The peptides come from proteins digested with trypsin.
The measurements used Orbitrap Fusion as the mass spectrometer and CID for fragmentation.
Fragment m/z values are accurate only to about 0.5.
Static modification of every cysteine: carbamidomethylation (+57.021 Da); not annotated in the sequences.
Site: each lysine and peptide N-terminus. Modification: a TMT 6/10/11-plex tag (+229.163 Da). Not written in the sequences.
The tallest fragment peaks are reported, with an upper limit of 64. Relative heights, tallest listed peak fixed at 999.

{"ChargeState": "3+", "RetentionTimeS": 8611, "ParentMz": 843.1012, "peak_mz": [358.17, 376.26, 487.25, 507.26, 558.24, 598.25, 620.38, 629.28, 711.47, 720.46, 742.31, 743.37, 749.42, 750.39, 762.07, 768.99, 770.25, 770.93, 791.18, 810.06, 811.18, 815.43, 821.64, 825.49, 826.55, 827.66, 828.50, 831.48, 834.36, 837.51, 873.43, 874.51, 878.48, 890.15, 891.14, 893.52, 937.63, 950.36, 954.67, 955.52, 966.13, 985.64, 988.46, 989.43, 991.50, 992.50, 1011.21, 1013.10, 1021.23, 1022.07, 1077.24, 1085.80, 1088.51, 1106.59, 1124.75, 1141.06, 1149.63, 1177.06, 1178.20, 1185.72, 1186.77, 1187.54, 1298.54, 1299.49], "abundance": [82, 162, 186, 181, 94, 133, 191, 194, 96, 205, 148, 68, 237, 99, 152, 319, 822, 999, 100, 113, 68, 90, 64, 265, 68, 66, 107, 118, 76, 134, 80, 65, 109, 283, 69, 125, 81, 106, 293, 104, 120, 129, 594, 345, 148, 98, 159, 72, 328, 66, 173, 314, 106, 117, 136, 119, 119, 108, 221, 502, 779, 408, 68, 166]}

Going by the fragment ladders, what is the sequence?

Given a precursor m/z of 843.1012 and a charge of 3+, the neutral mass equals 2526.282 Da.

Reading from the C-terminal end, the y series starts at water plus a proton (19.018):
y1 376.26: +357.24 = K(+229.16)
y2 507.26: +131.00 = M
y3 620.38: +113.12 = L/I
y4 749.42: +129.04 = E
y5 878.48: +129.06 = E
y6 991.50: +113.02 = L/I
y7 1106.59: +115.09 = D
Going from the last y ion to the whole peptide (MH+): 1420.70 = a gap, left open

b-ion ladder, read starting at the N-terminus, from a single proton (1.007):
b1 358.17: +357.16 = Q with the terminal +229.16
b2 487.25: +129.08 = E
b3 558.24: +70.99 = A
b4 629.28: +71.04 = A
b5 742.31: +113.03 = L/I
b6 873.43: +131.12 = M
b7 988.46: +115.03 = D

From b 988.46, y 1106.59 and the neutral mass: 433.25 = a gap, left open

Putting the steps together: QEAALMD{433.25}DLEELMK. This is not a full sequence. L stands for leucine or isoleucine, which have the same mass.

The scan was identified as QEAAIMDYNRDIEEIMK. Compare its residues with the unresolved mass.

- YNR: calculated 433.207, observed 433.25
The whole peptide comes to 2526.286 Da, against 2526.282 measured.

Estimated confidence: 0.99
Interpreted peaks: {"358.17": "b1", "376.26": "y1", "487.25": "b2", "507.26": "y2", "558.24": "b3", "620.38": "y3", "629.28": "b4", "711.47": "b10 2+", "742.31": "b5", "743.37": "b5 isotope", "749.42": "y4", "750.39": "y4 isotope", "768.99": "b11 2+", "770.25": "y10 2+", "825.49": "b12 2+", "873.43": "b6", "878.48": "y5", "890.15": "b13 2+", "893.52": "y12 2+", "954.67": "b14 2+", "985.64": "y14 2+", "988.46": "b7", "989.43": "b7 isotope", "991.50": "y6", "992.50": "y6 isotope", "1011.21": "b15 2+", "1021.23": "y15 2+", "1085.80": "y16 2+", "1106.59": "y7"}